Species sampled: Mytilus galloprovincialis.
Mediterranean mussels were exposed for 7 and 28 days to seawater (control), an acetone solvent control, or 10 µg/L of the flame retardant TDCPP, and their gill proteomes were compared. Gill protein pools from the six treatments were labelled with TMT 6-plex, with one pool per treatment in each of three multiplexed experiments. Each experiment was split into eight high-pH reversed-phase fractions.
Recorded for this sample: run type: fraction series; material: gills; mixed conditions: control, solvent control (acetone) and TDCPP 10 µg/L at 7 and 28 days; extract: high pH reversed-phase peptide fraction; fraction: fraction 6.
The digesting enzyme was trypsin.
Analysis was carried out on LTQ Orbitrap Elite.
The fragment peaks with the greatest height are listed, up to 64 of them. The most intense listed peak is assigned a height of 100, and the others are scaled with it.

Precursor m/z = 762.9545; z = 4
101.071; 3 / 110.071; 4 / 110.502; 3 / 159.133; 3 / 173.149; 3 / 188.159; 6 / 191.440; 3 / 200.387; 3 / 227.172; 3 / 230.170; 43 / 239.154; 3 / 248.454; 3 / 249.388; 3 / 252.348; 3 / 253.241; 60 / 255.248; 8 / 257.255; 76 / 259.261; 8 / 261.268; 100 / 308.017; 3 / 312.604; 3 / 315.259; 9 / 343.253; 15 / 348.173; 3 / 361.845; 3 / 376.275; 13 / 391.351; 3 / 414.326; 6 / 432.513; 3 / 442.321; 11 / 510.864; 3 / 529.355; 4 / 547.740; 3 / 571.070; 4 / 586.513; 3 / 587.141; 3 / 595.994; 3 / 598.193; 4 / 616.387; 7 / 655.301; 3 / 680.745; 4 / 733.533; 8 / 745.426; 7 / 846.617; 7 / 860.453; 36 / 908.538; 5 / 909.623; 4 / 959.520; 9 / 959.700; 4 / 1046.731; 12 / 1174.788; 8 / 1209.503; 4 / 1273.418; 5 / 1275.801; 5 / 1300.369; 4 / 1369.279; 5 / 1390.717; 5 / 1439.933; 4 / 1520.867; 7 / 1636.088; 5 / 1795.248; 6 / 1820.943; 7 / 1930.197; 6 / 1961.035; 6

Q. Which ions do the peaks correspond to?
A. 101.071 immonium Q | 230.170 whole tag | 315.259 a1 | 343.253 b1 | 376.275 y1 | 414.326 a2 | 442.321 b2 | 529.355 b3 | 616.387 b4 | 733.533 y2 | 745.426 b5 | 846.617 y3 | 860.453 b6 | 959.520 b7 | 959.700 y4 | 1046.731 y5 | 1174.788 y6

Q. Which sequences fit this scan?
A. {"(+229.16)-LVSSEDVGK(+229.16)DEASVQSLLK(+229.16)K(+229.16)": 0.99}

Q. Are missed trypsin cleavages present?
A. 2 found, after K9 and K19.

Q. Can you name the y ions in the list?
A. y1, y2, y3, y4, y5 and y6.

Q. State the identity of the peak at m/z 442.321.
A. At m/z 442.321: b2, corresponding to the first 2 residues (LV), charge 1+.